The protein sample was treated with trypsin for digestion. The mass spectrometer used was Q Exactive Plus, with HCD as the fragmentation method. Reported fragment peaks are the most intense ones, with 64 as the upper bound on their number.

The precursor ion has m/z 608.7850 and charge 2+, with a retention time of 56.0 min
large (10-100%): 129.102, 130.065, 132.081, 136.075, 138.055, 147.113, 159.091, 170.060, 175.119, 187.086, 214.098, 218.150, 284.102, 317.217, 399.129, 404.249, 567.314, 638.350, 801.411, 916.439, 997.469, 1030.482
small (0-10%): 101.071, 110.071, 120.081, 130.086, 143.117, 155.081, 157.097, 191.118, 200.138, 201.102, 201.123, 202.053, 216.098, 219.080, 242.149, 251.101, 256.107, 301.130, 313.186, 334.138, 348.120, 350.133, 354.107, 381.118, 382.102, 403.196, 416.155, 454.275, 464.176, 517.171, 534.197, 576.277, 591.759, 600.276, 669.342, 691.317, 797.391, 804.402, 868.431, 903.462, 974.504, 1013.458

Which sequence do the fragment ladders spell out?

For precursor m/z 608.7850 and charge 2+: neutral mass 1215.555 Da.

y ladder, starting at 19.018 for water plus a proton, read from the C-terminus:
y1 147.113: +128.095 = K
y2 218.150: +71.037 = A
y3 317.217: +99.067 = V
y4 404.249: +87.032 = S
y5 567.314: +163.065 = Y
y6 638.350: +71.036 = A
y7 801.411: +163.061 = Y
y8 916.439: +115.028 = D
y9 1030.482: +114.043 = N
Subtracting the last y ion from MH+: 186.08 = W

b fragments, read from the N-terminus, starting with one proton (1.007):
b2 301.130: +300.123 = a gap consistent with H + Y, or N + W
b3 416.155: +115.025 = D

So the match is WNDYAYSVAK, and its mass works out to 1215.556 Da.

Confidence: confident
Identified fragments:
129.102: y1-H2O
130.086: y1-NH3
136.075: imm Y
147.113: y1
159.091: imm W
200.138: y2-H2O
201.123: y2-NH3
218.150: y2
251.101: int YS
284.102: b2-NH3
301.130: b2
317.217: y3
350.133: int DYA
399.129: b3-NH3
404.249: y4
416.155: b3
464.176: int NDYA
567.314: y5
600.276: precursor-NH3^2+
638.350: y6
801.411: y7
916.439: y8
1013.458: y9-NH3
1030.482: y9